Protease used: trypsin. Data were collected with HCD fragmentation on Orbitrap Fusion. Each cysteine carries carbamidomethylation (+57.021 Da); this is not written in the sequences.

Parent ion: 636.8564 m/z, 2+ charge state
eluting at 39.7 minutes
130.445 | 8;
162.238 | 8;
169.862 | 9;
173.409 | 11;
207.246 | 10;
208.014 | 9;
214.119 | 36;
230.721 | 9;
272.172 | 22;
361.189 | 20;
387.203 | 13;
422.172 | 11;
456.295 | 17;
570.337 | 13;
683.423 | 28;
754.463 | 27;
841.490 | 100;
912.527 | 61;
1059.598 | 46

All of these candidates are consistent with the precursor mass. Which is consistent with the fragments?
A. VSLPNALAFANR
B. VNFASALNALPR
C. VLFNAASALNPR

Option B. b and y ions with a match: 0 for A, 10 for B and 2 for C.

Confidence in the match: near certain, 99%
Marked peaks:
- y2 +PR, 272.172
- y4 +AL, 456.295
- y5 +N, 570.337
- y6 +L, 683.423
- y7 +A, 754.463
- y8 +S, 841.490
- y9 +A, 912.527
- y10 +F, 1059.598
- b2 +VN, 214.119
- b3 +F, 361.189